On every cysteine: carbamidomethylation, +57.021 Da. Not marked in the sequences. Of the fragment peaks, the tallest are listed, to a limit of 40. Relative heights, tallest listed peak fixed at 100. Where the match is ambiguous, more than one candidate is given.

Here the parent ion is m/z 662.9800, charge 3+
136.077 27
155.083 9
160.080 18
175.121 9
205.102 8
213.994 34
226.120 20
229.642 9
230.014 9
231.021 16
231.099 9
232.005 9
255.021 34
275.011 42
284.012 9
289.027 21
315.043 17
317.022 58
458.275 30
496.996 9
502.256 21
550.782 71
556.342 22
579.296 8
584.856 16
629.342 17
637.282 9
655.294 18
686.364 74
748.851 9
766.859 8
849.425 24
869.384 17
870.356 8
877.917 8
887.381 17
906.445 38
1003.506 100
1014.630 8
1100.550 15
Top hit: MTPQGPSMGPPGYGGNPSVR (0.99)
PTMs: none
Precursor mass error: +4.7 ppm
Cleavages seen: 10 of 19
Organism: Homo sapiens
Neutral mass: 1985.918 Da
What each peak is:
136.077 27 imm. Y
155.083 9 GP internal
160.080 18 ?
175.121 9 y1
205.102 8 a2
213.994 34 ?
226.120 20 PQ internal
229.642 9 y4²⁺
230.014 9 ?
231.021 16 ?
231.099 9 ?
232.005 9 ?
255.021 34 ?
275.011 42 ?
284.012 9 ?
289.027 21 ?
315.043 17 ?
317.022 58 ?
458.275 30 y4
496.996 9 ?
502.256 21 y10²⁺
550.782 71 y11²⁺
556.342 22 ?
579.296 8 y12²⁺
584.856 16 ?
629.342 17 y6
637.282 9 ?
655.294 18 ?
686.364 74 y7
748.851 9 ?
766.859 8 ?
849.425 24 y8
869.384 17 b9-H2O
870.356 8 b9-NH3
877.917 8 y18²⁺
887.381 17 b9
906.445 38 y9
1003.506 100 y10
1014.630 8 ?
1100.550 15 y11

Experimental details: In terms of species, the sample is from Homo sapiens. Proteolysis was carried out with trypsin. Ion dissociation was performed by HCD.